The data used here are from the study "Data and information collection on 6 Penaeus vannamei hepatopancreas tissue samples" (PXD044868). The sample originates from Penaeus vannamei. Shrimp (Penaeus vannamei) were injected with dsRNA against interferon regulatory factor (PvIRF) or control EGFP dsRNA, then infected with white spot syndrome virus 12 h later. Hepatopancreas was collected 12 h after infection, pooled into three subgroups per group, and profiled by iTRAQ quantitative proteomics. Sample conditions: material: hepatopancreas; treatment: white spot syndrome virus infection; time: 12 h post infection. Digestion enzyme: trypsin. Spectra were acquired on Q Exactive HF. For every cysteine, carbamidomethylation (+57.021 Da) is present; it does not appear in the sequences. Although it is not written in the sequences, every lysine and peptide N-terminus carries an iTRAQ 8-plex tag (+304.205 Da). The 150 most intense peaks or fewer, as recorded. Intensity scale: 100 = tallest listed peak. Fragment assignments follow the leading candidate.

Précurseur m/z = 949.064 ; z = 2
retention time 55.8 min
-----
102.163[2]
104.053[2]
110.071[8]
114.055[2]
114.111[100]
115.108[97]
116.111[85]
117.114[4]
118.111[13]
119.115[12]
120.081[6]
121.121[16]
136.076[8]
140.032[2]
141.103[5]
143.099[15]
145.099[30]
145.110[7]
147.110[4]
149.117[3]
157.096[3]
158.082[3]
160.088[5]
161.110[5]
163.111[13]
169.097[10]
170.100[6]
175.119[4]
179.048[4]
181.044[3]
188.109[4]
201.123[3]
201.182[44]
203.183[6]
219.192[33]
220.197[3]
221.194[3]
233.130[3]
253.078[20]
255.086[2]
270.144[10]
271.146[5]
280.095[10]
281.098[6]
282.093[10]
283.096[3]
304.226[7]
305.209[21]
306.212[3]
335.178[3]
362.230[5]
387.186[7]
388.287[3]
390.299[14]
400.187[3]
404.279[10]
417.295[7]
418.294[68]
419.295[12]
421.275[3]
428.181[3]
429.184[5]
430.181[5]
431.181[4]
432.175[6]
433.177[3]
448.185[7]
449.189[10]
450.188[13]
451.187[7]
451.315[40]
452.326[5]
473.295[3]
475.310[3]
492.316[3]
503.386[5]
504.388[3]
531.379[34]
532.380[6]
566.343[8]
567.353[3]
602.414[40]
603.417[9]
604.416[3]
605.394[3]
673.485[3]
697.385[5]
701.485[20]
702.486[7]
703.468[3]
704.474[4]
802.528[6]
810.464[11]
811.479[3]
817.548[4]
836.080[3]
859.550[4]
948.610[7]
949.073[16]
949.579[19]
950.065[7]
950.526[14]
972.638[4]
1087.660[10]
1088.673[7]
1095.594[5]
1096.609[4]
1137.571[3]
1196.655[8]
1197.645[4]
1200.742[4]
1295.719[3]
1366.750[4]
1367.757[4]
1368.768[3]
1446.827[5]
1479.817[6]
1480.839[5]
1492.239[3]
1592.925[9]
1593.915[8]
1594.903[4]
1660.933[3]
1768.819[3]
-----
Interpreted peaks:
104.053: M immonium
114.111: reporter ion
115.108: reporter ion
116.111: reporter ion
117.114: reporter ion
118.111: reporter ion
119.115: reporter ion
121.121: reporter ion
305.209: whole tag
306.212: whole tag iso1
387.186: int. TGLD
390.299: a1
418.294: b1
419.295: b1 iso1
451.315: y1
503.386: a2
504.388: a2 iso1
531.379: b2
532.380: b2 iso1
566.343: y2
602.414: b3
603.417: b3 iso1
604.416: b3 iso2
673.485: a4
697.385: y3
701.485: b4
702.486: b4 iso1
802.528: b5
810.464: y4
859.550: b6
972.638: b7
1087.660: b8
1088.673: b8 iso1
1095.594: y7
1196.655: y8
1200.742: b9
1295.719: y9
1366.750: y10
1367.757: y10 iso1
1368.768: y10 iso2
1479.817: y11
Assignment: LLAVTGLDLMDK, 99%
Modified residues: only the fixed ones
Elemental formula: C71[13C]14H149N19[15N]2O24S
Theoretical neutral mass: 1896.1215 Da
Share of listed intensity explained: 56%
Cleavages seen: 11 of 11
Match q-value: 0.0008
Measured neutral mass: 1896.113 Da
Residues whose order the peaks leave open: none